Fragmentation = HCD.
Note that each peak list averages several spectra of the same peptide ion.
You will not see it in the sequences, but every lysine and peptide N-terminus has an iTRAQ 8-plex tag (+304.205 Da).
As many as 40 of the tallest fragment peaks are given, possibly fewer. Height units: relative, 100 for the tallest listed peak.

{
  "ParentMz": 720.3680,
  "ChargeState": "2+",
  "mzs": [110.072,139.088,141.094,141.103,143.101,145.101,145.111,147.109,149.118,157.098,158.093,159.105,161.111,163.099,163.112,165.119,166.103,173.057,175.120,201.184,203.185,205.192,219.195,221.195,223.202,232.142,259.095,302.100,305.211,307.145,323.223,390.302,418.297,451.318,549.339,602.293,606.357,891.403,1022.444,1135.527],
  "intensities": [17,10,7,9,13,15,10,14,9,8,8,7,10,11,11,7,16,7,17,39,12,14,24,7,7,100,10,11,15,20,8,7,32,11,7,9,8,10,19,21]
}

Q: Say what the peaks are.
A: {"y1 +R": 175.120, "y2 +G": 232.142, "y6": 602.293, "y9 +GMT": 891.403, "y10 +M": 1022.444, "b1 +L": 418.297, "b2 +M": 549.339, "b3 +G": 606.357, "y1-NH3": 158.093, "a1": 390.302, "intact tag": 305.211}

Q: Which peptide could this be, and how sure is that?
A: LMGMTPTGN(+0.98)GR (almost certain, 99%)

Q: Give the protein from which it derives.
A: Metalloprotease TldD (tldD, P0AGG8), residues 341 to 351.